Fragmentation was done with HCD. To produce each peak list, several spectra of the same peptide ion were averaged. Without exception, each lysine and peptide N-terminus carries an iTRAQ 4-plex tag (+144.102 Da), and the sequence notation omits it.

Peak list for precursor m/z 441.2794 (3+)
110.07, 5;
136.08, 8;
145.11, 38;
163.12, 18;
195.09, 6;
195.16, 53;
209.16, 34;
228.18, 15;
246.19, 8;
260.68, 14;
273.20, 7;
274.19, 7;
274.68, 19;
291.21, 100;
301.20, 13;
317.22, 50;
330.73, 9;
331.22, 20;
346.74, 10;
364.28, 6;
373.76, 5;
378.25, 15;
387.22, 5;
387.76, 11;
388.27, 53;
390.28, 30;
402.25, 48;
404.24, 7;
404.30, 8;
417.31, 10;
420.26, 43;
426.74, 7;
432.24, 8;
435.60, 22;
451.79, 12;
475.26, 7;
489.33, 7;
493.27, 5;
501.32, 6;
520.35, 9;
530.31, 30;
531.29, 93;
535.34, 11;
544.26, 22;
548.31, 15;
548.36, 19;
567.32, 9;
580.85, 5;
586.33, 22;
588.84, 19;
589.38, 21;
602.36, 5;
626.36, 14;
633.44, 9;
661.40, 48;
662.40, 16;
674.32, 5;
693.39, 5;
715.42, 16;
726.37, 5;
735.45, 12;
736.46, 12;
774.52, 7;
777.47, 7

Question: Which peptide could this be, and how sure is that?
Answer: KMILQEK [high, 99%]

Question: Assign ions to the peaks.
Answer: whole tag 145.11, b1^2 209.16, y1-H2O 273.20, y1-NH3 274.19, b2^2 274.68, y1 291.21, b3^2 331.22, b4^2 387.76, y2-H2O 402.25, b1 417.31, y2 420.26, parent-NH3^3 435.60, b5^2 451.79, a2 520.35, y3-H2O 530.31, y3-NH3 531.29, y3 548.31, a3 633.44, y4 661.40, y4 iso1 662.40, b4 774.52